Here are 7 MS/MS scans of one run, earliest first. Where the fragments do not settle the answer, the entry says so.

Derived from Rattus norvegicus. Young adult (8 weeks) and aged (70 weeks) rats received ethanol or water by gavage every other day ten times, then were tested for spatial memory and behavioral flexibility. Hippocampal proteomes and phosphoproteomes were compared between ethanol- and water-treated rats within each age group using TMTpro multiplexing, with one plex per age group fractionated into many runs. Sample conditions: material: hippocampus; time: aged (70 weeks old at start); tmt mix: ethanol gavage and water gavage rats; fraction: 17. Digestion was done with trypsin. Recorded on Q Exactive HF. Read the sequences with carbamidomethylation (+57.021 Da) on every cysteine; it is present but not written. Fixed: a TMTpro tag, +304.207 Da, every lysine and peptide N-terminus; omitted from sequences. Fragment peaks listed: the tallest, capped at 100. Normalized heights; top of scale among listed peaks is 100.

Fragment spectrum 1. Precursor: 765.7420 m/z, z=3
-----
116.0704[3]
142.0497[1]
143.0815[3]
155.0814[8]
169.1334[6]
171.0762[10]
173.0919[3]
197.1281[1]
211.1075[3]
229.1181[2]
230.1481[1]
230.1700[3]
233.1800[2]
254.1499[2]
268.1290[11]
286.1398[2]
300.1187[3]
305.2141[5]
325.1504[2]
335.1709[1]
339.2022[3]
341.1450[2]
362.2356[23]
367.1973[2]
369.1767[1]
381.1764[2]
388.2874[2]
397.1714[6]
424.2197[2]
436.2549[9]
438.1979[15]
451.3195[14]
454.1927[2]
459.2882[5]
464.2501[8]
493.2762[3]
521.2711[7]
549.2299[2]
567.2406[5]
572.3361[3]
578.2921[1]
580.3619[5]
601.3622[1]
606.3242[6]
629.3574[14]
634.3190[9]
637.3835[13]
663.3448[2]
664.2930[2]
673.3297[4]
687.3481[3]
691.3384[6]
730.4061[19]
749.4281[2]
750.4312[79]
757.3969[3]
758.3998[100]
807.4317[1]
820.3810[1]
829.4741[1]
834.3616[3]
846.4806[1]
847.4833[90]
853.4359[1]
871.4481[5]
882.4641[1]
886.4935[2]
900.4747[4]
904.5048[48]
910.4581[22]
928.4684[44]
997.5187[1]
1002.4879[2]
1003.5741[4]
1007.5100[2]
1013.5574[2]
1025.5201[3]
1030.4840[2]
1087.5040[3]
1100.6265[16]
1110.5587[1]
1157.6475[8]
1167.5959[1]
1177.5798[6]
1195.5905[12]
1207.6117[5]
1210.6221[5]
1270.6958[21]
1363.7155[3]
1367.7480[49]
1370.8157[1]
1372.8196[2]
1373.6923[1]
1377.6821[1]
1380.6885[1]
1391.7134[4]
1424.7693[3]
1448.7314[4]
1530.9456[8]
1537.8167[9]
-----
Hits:
- GPP[Oxidation]GEP[Oxidation]GPP[Oxidation]GPVGPP[Oxidation]GEK | 0.75
Measured neutral mass: 2294.204 Da
Peak assignments: 143.0815: internal-P[Oxidation]G-CO; 155.0814: internal-GP; 169.1334: internal-PV-CO; 171.0762: internal-P[Oxidation]G; 197.1281: internal-PV; 211.1075: internal-PP[Oxidation]; 254.1499: internal-GPV; 268.1290: internal-PP[Oxidation]G; 300.1187: internal-P[Oxidation]GE; 305.2141: whole tag; 325.1504: internal-GPP[Oxidation]G; 362.2356: b(1); 367.1973: internal-P[Oxidation]GPV; 381.1764: internal-P[Oxidation]GPP[Oxidation]; 397.1714: internal-PP[Oxidation]GE; 424.2197: internal-P[Oxidation]GPVG; 438.1979: internal-P[Oxidation]GPP[Oxidation]G; 451.3195: y(1); 459.2882: b(2); 464.2501: internal-PP[Oxidation]GPV; 521.2711: internal-PP[Oxidation]GPVG; 567.2406: internal-PP[Oxidation]GEP[Oxidation]G; 572.3361: b(3); 580.3619: y(2); 601.3622: a(4); 629.3574: b(4); 637.3835: y(3); 730.4061: a(5); 750.4312: y(4); 758.3998: b(5); 829.4741: y(5)-H2O; 847.4833: y(5); 853.4359: b(6)-H2O; 871.4481: b(6); 886.4935: y(6)-H2O; 900.4747: a(7); 904.5048: y(6); 910.4581: b(7)-H2O; 928.4684: b(7); 1003.5741: y(7); 1007.5100: b(8)-H2O; 1025.5201: b(8); 1100.6265: y(8); 1157.6475: y(9); 1167.5959: a(10); 1177.5798: b(10)-H2O; 1195.5905: b(10); 1270.6958: y(10); 1363.7155: a(12); 1367.7480: y(11); 1373.6923: b(12)-H2O; 1391.7134: b(12); 1424.7693: y(12); 1448.7314: b(13); 1537.8167: y(13)

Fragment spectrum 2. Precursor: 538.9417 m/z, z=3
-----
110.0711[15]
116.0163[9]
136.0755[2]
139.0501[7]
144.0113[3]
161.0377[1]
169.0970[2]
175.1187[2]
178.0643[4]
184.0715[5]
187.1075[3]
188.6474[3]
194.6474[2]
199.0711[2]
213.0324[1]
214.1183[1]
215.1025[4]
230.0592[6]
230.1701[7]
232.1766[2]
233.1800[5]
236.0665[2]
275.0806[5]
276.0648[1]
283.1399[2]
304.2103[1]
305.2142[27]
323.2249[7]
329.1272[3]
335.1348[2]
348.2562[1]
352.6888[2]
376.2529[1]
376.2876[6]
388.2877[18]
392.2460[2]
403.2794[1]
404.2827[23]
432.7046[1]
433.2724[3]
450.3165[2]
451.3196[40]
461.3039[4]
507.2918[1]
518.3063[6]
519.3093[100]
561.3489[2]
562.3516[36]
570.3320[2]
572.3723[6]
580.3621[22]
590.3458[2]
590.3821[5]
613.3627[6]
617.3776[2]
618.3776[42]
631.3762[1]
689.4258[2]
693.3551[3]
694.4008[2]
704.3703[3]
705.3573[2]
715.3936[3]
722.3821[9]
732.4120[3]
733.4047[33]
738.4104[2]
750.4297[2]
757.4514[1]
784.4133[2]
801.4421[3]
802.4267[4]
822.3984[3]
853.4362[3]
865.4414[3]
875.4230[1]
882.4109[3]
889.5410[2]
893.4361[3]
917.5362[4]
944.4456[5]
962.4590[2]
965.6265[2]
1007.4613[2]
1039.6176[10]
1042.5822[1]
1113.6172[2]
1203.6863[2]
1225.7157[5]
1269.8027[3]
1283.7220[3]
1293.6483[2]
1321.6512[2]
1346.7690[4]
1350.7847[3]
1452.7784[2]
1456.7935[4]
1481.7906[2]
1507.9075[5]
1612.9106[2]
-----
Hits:
- VDVDCCE[Dehydrated]K | 0.90
Molecular formula: C55[13C]14H113N13[15N]4O22S2; Protein match: Lymphocyte antigen 6H (Ly6h, F1LNW6); Organism: Rattus norvegicus; Measured neutral mass: 1613.803 Da
Peak assignments: 187.1075: internal-DV-CO; 215.1025: internal-DV; 276.0648: internal-DC; 305.2142: whole tag; 352.6888: y(3)-H2O++; 376.2876: a(1); 404.2827: b(1); 432.7046: y(4)-H2O++; 451.3196: y(1); 519.3093: b(2); 562.3516: y(2); 590.3821: a(3); 618.3776: b(3); 704.3703: y(3)-H2O; 705.3573: y(3)-NH3; 715.3936: b(4)-H2O; 722.3821: y(3); 733.4047: b(4); 865.4414: a(5); 875.4230: b(5)-H2O; 882.4109: y(4); 893.4361: b(5)

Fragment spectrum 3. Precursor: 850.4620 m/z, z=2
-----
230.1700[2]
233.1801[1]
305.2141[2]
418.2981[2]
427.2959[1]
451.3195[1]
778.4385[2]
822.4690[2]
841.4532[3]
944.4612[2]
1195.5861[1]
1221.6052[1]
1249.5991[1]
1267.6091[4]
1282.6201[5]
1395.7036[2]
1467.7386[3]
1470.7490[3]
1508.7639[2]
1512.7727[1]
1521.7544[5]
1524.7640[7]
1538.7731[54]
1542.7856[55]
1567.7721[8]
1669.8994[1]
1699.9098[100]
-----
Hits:
- ISNSSEFSAK plus a sodium ion in place of a proton (+21.982 Da), site not determined | 0.40
Measured neutral mass: 1698.909 Da
Peak assignments: 305.2141: whole tag; 418.2981: b(1); 451.3195: y(1); 841.4532: p-H2O++; 944.4612: b(6); 1195.5861: y(8); 1221.6052: a(9); 1249.5991: b(9); 1282.6201: y(9); 1699.9098: p

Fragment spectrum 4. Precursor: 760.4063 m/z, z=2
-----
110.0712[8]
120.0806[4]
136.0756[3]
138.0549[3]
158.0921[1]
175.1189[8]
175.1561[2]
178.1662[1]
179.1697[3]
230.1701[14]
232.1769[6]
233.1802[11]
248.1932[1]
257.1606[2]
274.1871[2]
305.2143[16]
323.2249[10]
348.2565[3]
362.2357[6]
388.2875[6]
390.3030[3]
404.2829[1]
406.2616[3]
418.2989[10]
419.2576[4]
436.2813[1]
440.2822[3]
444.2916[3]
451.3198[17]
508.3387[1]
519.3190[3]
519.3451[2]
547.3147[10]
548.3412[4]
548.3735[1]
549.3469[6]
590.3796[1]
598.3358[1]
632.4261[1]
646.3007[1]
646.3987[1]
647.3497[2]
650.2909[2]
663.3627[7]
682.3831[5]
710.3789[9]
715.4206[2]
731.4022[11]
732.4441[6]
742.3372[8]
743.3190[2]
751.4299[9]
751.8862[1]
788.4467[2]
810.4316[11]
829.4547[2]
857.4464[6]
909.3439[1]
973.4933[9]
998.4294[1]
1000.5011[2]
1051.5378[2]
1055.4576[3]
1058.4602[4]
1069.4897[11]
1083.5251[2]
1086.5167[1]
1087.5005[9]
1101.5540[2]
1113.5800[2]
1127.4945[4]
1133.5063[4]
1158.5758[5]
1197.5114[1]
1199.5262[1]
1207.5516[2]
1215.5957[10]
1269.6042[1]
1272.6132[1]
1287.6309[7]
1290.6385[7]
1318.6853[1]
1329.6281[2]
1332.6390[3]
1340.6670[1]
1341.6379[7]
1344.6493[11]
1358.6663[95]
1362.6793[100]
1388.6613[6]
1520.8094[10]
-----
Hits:
- GGQYFN[Ammonia-loss]DK | 0.75
Measured neutral mass: 1518.798 Da
Peak assignments: 120.0806: Imm-F; 136.0756: Imm-Y; 305.2143: whole tag; 362.2357: b(1); 419.2576: b(2); 451.3198: y(1); 519.3190: a(3); 547.3147: b(3); 548.3412: y(2)-H2O; 663.3627: y(3); 682.3831: a(4); 710.3789: b(4); 751.8862: p-NH3++; 810.4316: y(4); 829.4547: a(5); 857.4464: b(5); 973.4933: y(5); 1069.4897: b(7); 1101.5540: y(6); 1158.5758: y(7)

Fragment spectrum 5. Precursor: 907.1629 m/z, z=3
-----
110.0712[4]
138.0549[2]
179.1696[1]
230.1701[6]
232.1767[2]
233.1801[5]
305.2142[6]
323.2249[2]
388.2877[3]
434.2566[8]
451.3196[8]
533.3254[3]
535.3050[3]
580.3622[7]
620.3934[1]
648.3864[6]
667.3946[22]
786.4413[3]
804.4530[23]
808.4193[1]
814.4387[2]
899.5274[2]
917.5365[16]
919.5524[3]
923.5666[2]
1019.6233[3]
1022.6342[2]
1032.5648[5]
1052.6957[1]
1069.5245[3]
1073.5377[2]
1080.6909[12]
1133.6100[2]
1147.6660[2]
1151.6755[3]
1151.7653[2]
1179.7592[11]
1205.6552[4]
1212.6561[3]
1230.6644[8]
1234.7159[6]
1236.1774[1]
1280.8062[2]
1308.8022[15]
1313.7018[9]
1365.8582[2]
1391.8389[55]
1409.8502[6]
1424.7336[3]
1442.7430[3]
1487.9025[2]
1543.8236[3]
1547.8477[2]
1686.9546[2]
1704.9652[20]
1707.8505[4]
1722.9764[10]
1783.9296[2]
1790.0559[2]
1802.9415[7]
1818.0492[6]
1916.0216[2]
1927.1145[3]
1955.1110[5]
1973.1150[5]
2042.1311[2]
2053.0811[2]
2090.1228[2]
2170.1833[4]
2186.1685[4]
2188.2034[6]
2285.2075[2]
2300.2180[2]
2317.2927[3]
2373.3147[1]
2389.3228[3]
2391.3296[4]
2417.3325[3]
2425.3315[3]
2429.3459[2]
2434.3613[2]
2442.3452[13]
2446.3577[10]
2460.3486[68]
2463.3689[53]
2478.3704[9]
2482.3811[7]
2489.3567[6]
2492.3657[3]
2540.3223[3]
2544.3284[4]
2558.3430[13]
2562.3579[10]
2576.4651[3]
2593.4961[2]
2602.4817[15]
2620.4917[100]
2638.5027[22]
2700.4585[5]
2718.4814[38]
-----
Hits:
- ETIKVET[Phospho]PTDIHSEK | 0.98
Molecular formula: C98[13C]21H199N22[15N]6O40P; Measured neutral mass: 2718.467 Da
Peak assignments: 110.0712: Imm-H; 305.2142: whole tag; 434.2566: b(1); 451.3196: y(1); 535.3050: b(2); 580.3622: y(2); 620.3934: a(3); 648.3864: b(3); 667.3946: y(3); 786.4413: y(4)-H2O; 804.4530: y(4); 899.5274: y(5)-H2O; 917.5365: y(5); 1032.5648: y(6); 1052.6957: a(4); 1080.6909: b(4); 1133.6100: y(7); 1151.7653: a(5); 1179.7592: b(5); 1212.6561: y(8)-H2O; 1230.6644: y(8); 1280.8062: a(6); 1308.8022: b(6); 1313.7018: y(9)-H3PO4; 1391.8389: b(7)-H3PO4; 1442.7430: y(10)-H3PO4; 1704.9652: b(10)-H3PO4; 1802.9415: b(10); 1818.0492: b(11)-H3PO4; 1916.0216: b(11); 1955.1110: b(12)-H3PO4; 2042.1311: b(13)-H3PO4; 2053.0811: b(12)

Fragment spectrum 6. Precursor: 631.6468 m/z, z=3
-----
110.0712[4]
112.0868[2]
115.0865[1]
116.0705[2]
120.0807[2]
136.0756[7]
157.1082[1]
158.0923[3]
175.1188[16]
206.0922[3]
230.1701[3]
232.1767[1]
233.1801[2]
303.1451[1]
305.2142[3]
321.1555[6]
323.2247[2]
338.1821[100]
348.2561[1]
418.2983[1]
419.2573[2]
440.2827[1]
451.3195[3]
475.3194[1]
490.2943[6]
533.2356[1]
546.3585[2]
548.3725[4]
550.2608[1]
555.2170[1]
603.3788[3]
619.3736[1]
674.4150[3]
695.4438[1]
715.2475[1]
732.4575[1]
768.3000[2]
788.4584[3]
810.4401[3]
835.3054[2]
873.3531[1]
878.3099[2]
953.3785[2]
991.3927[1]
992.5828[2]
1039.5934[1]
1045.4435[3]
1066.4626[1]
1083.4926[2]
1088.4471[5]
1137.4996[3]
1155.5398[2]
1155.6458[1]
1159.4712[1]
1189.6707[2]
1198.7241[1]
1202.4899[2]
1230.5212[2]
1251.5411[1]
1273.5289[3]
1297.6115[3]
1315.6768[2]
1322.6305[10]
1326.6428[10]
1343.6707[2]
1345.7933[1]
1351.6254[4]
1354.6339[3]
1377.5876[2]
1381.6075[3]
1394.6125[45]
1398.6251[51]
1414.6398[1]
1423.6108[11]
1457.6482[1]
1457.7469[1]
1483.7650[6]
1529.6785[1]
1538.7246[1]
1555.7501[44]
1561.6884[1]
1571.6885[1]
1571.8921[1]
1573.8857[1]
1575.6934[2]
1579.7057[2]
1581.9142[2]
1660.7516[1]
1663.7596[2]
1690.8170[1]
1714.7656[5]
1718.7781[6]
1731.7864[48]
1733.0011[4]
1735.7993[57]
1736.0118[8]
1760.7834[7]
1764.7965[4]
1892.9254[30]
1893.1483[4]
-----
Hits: unknown
Measured neutral mass: 1891.919 Da

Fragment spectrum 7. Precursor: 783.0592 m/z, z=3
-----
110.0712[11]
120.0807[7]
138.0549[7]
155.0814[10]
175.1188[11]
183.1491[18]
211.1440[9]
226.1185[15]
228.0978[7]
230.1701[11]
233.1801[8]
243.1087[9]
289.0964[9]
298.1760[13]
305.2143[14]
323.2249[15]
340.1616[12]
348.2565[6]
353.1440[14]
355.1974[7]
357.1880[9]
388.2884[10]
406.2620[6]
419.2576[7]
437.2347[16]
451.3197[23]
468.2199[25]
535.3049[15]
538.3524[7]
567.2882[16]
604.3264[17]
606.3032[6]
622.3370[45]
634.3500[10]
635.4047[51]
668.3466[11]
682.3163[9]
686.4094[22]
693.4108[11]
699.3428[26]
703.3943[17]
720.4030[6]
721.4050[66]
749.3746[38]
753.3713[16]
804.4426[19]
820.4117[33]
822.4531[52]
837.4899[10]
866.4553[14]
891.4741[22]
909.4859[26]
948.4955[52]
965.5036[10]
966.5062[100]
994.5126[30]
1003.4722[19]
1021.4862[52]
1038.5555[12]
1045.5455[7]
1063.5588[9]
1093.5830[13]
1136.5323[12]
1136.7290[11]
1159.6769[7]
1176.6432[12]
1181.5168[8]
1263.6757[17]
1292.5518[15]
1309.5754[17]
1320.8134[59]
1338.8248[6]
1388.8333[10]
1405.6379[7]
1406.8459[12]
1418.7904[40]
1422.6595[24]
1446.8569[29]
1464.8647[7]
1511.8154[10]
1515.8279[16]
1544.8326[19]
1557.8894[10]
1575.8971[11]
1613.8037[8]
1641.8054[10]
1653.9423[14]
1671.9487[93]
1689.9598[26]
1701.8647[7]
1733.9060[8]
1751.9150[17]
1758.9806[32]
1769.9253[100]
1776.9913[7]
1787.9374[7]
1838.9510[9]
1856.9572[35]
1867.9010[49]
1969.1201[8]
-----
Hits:
- NTNDANSCQIIIPQNQVN | 0.90
Molecular formula: C90[13C]7H160N28[15N]2O35S; Measured neutral mass: 2346.156 Da
Peak assignments: 305.2143: whole tag; 419.2576: b(1); 634.3500: b(3); 682.3163: y(6)-NH3; 699.3428: y(6); 749.3746: b(4); 820.4117: b(5); 1003.4722: b(7)-H2O; 1021.4862: b(7); 1181.5168: b(8); 1292.5518: b(9)-NH3; 1309.5754: b(9); 1405.6379: b(10)-NH3; 1422.6595: b(10)